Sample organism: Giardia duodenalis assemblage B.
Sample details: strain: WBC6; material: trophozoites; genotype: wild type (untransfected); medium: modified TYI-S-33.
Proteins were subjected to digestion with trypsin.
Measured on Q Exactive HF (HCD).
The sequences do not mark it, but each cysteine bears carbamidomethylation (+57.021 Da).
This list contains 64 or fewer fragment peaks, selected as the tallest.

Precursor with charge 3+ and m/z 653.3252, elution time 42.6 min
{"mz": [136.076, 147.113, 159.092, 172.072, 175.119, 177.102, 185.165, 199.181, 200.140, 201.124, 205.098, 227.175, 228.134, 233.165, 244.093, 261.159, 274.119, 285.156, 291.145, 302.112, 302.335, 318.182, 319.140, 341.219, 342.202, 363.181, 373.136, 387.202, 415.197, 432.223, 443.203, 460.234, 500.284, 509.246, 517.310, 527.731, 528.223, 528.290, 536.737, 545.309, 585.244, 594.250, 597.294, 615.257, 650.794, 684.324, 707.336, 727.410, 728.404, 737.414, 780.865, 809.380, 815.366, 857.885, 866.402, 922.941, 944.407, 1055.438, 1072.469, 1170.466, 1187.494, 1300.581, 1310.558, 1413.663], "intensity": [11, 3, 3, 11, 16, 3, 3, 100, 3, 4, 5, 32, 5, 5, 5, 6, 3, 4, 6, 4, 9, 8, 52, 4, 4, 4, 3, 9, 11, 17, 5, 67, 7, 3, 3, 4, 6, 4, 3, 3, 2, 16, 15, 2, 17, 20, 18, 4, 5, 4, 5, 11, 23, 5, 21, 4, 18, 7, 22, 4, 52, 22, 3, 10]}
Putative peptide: IINGFLIDQEMSHPGMR
Probability: 99%
Also possible: -
Mods: none
Chemical formula: C85H136N24O25S2
Theoretical neutral mass: 1956.9550 Da
Mass error: -0.6 ppm
Explained intensity: 87%
Bond coverage: 15 of 16
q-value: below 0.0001
Matched peaks:
* 172.072 = internal-NG
* 175.119 = y(1)
* 177.102 = internal-GF-CO
* 199.181 = a(2)
* 200.140 = internal-IN-CO
* 205.098 = internal-GF
* 227.175 = b(2)
* 228.134 = internal-IN
* 233.165 = internal-FL-CO
* 244.093 = internal-DQ
* 261.159 = internal-FL
* 285.156 = internal-ING
* 318.182 = internal-GFL
* 319.140 = internal-NGF
* 341.219 = b(3)
* 342.202 = internal-LID
* 363.181 = y(3)
* 373.136 = internal-DQE
* 432.223 = internal-INGF
* 443.203 = y(4)-NH3
* 460.234 = y(4)
* 517.310 = a(5)
* 527.731 = y(9)-H2O²⁺
* 528.223 = y(9)-NH3²⁺
* 536.737 = y(9)²⁺
* 545.309 = b(5)
* 585.244 = y(10)-H2O²⁺
* 594.250 = y(10)²⁺
* 597.294 = y(5)
* 650.794 = y(11)²⁺
* 684.324 = y(6)
* 707.336 = y(12)²⁺
* 780.865 = y(13)²⁺
* 809.380 = y(14)²⁺
* 815.366 = y(7)
* 857.885 = y(15)-NH3²⁺
* 866.402 = y(15)²⁺
* 922.941 = y(16)²⁺
* 944.407 = y(8)
* 1055.438 = y(9)-NH3
* 1072.469 = y(9)
* 1170.466 = y(10)-NH3
* 1187.494 = y(10)
* 1300.581 = y(11)
* 1413.663 = y(12)